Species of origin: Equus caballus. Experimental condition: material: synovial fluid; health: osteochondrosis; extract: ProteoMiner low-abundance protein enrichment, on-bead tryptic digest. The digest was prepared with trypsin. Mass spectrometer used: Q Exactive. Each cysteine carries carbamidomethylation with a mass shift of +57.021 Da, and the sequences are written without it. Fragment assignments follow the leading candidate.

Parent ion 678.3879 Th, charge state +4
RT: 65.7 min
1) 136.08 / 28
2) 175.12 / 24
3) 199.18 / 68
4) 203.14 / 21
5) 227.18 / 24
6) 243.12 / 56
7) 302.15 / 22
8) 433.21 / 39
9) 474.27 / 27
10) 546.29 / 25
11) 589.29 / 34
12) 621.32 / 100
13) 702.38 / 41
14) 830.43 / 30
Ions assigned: 175.12 (y1); 474.27 (y4); 589.29 (y5); 702.38 (y6); 830.43 (y7); 227.18 (b2); 199.18 (a2); 302.15 (PGF internal); 136.08 (immonium Y)
Assignment: IIPGKPYILTAPGFLGEIQLDVEAR
Certainty: fairly high
Monoisotopic mass: 2709.5105 Da
Explained intensity: 55%
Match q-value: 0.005
Source protein: C4a anaphylatoxin (LOC100059239, A0A9L0R7H5)
Protein's organism: Equus caballus
Precursor neutral mass: 2709.522 Da
Order not fixed by the main ion series: P3-I18, V22-A24